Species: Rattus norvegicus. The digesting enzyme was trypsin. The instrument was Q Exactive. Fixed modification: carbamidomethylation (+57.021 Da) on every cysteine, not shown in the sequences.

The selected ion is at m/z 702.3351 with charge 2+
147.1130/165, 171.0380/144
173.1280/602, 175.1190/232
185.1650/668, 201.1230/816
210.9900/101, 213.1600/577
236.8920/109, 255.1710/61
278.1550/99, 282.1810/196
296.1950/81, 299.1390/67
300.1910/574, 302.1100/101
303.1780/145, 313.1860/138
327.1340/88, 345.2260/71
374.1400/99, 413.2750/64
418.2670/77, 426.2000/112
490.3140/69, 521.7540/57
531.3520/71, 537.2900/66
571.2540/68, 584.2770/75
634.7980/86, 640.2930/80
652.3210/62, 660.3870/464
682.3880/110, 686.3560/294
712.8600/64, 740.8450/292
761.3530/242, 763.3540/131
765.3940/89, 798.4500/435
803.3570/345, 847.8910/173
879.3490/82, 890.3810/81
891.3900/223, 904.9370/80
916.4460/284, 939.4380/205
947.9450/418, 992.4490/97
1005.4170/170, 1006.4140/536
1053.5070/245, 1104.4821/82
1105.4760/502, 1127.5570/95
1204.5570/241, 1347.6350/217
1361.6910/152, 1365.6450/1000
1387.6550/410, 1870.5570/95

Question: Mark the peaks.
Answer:
  175.1190 y1 +R
  345.2260 y3 +LG
  761.3530 y7
  890.3810 y8 +E
  1005.4170 y9 +D
  1104.4821 y10 +V
  201.1230 b2 +SL
  300.1910 b3 +V
  282.1810 b3-18
  173.1280 a2

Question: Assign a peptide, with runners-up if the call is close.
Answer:
1. SLVVDEGEDDLGR: 99%
Likely also present: VLSLVDDPTNHIENQEQR, 3+, precursor 703.02. Ions: b2 213.1600, y2 303.1780, b4 413.2750, y7 916.4460, y8 1053.5070, y11 1365.6450